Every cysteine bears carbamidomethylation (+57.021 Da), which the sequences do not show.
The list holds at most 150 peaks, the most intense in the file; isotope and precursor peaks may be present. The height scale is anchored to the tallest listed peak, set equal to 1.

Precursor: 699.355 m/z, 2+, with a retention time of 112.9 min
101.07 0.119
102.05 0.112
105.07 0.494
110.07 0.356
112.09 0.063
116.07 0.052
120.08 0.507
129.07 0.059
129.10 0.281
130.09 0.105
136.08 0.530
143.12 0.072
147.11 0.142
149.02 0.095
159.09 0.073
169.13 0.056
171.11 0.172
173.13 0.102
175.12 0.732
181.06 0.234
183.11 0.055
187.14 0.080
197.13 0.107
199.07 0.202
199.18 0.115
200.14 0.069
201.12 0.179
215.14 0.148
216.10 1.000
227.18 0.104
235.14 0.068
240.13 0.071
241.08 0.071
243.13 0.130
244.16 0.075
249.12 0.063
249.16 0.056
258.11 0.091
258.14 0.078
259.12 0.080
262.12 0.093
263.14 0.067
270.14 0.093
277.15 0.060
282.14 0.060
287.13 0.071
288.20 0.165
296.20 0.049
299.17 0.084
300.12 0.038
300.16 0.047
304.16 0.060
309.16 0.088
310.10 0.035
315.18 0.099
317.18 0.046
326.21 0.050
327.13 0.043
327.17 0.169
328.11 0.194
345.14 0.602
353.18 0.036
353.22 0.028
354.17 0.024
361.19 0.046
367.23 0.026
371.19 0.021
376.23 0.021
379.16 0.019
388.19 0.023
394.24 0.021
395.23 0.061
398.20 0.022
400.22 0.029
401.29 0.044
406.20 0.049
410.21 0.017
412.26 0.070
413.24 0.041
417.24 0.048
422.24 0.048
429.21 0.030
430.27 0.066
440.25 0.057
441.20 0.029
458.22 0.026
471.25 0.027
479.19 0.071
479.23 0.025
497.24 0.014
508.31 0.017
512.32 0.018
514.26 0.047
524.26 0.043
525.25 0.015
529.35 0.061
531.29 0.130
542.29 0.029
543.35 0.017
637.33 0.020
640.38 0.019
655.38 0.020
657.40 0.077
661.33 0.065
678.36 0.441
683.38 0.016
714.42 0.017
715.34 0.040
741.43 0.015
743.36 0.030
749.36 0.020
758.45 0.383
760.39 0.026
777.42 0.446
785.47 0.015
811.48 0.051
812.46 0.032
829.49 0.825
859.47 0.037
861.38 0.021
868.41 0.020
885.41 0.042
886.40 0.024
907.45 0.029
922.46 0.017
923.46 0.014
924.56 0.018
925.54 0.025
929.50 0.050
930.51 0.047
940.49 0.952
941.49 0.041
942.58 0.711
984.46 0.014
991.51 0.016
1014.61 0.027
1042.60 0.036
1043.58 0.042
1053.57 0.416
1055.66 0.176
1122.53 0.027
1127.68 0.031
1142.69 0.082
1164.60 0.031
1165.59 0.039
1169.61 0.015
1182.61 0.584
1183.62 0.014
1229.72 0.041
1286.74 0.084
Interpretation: SQEIYVFNIER (99%)
Mods: none; Elemental formula: C63H96N16O20; Explained intensity: 50%; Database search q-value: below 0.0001; From protein: Serine protease 2 (SP2, V5UMR3); Order taken from the database: S1-Q2
Fragment assignments: y(1) (175.12), y(2) (304.16), y(3) (417.24), y(4) (531.29), y(5) (678.36), y(6) (777.42), y(7) (940.49), y(8) (1053.57), y(9) (1182.61), b(2) (216.10), b(3) (345.14), b(4) (458.22), y(2)-NH3 (287.13), y(3)-NH3 (400.22), y(4)-NH3 (514.26), y(5)-NH3 (661.33), y(6)-NH3 (760.39), y(9)-H2O (1164.60), y(9)-NH3 (1165.59), b(2)-NH3 (199.07), b(3)-H2O (327.13), b(3)-NH3 (328.11), b(4)-NH3 (441.20), internal-EI-CO (215.14), internal-YV-CO (235.14), internal-EI (243.13), internal-IY-CO (249.16), internal-QE (258.11), internal-FN (262.12), internal-YV (263.14), internal-IY (277.15), internal-VFN (361.19), internal-IYV (376.23), internal-EIY-H2O (388.19), internal-EIY (406.20), internal-YVF (410.21), imm Q (101.07), imm E (102.05), imm R-NH3 (112.09), imm F (120.08), imm Y (136.08), y(7) 13C (941.49), y(9) 13C (1183.62)

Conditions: The sample originates from Schistosoma mansoni. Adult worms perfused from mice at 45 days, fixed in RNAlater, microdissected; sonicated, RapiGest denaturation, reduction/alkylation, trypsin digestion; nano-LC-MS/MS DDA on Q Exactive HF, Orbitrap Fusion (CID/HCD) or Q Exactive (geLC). Recorded for this sample: material: male posterior third (back end); time: adult, 45 days after mouse infection; sex: male. The peptides result from digestion with trypsin.